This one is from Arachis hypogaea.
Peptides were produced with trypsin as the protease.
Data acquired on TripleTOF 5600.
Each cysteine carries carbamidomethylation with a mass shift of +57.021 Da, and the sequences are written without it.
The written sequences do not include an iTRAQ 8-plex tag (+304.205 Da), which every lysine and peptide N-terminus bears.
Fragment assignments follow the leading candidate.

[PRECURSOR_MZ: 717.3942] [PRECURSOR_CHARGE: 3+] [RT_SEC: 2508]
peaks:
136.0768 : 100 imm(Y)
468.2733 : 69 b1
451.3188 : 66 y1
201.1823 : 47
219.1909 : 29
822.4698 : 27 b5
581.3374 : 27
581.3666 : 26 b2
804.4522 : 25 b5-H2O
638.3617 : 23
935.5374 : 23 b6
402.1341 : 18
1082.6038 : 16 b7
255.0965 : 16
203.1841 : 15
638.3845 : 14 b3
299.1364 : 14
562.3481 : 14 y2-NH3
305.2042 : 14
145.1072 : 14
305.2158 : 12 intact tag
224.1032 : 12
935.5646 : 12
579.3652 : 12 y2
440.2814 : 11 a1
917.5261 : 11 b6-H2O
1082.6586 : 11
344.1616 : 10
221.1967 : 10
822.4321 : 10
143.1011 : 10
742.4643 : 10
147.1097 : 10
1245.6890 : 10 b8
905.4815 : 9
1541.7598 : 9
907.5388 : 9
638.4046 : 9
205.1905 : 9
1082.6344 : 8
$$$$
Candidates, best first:
* YLGPSLFYYYQK: 99%
Mods: only the fixed ones
Elemental formula: C92[13C]14H152N20[15N]2O25
Calculated mass: 2149.1709 Da
Precursor error: -4.7 ppm
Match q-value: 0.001
Precursor neutral mass: 2149.161 Da
Residues the ladder does not order: P4-S5